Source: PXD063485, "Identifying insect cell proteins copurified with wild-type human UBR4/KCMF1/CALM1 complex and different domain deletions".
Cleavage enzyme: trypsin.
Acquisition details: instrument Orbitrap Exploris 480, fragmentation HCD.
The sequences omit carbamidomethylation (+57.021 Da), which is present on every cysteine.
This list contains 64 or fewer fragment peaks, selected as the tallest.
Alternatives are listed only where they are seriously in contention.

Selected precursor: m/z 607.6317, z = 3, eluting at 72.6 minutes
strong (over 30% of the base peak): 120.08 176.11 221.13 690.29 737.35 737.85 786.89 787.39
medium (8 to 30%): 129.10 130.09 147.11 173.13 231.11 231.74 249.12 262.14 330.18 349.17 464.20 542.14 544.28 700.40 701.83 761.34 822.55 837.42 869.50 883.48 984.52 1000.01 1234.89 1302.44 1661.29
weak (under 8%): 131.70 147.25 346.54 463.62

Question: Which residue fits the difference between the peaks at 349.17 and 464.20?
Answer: The step is 115.03; aspartate (D) has residue mass 115.03 and matches it.

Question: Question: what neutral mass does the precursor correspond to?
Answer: 1819.873 Da, calculated as (m/z − 1.00728) × 3.

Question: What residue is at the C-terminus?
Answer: Lysine (K).

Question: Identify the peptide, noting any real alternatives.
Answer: FTVAWERVAAPEDSDK [0.99]

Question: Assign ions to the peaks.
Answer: y1 at 147.11 | y2 at 262.14 | y3 at 349.17 | y4 at 464.20 | y6 at 690.29 | y7 at 761.34 | y10++ at 544.28 | y12++ at 701.83 | y13++ at 737.35 | y14++ at 786.89 | y15++ at 837.42 | b2 at 249.12 | y1-H2O at 129.10 | y1-NH3 at 130.09 | b2-H2O at 231.11 | b3-H2O at 330.18 | a2 at 221.13 | imm F at 120.08 | y13++ iso1 at 737.85 | y14++ iso1 at 787.39

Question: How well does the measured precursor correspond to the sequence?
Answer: With a calculated m/z of 607.6320, the error comes to -0.4 ppm.

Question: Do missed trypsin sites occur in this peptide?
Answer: After R7; 1 in total.

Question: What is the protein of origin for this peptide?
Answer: Oxysterol-binding protein 1 isoform X1 (LOC113496964, A0A7E5VVM3), residues 650 to 665.